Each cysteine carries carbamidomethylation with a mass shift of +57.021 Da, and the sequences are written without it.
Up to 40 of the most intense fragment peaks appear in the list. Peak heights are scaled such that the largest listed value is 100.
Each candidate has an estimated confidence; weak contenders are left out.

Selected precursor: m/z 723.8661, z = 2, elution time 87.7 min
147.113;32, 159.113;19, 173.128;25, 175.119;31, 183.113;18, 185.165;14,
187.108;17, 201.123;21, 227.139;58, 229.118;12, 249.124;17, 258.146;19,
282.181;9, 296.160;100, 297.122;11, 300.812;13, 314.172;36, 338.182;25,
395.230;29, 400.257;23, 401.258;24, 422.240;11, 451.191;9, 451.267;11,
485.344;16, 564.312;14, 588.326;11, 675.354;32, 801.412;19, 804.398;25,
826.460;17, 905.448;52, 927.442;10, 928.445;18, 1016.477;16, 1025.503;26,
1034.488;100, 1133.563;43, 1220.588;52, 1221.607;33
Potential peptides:
  (+42.01)-ALSVETESHIYR [99%]
Modified residues: acetylation on the N-terminus
Calculated monoisotopic mass: 1445.7151 Da
Precursor error: +1.8 ppm
Bonds covered: 10 of 11
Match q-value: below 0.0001
Species: Rattus norvegicus
Order taken from the database: A1-L2
Ions assigned:
mz,ion
1034.488,y8
296.160,b3-H2O
227.139,b2
905.448,y7
1220.588,y10
1133.563,y9
314.172,b3
675.354,y5
175.119,y1
395.230,b4-H2O
338.182,y2
173.128,LS-CO internal
804.398,y6
201.123,LS internal
159.113,SV-CO internal
183.113,LS-H2O internal
187.108,SV internal
1016.477,y8-H2O
229.118,VE internal
588.326,y4
451.267,y3

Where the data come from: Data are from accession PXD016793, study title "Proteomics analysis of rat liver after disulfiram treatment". Taxon: Rattus norvegicus. The study asks how long-term dietary disulfiram changes the liver proteome in relation to its anti-obesity effects. Male Sprague-Dawley rats were fed standard diet alone or supplemented with a low or high dose of disulfiram for 12 weeks (8 per group). Livers were analysed by label-free proteomics. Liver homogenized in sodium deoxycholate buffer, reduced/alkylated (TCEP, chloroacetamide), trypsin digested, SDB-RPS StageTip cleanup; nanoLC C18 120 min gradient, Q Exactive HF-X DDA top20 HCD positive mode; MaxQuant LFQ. Recorded for this sample: strain: Sprague-Dawley; material: liver; treatment: disulfiram; dose: 100 mg/kg body weight; medium: standard diet; time: 12 weeks. Protease for the digest: trypsin. How were the ions fragmented? By HCD.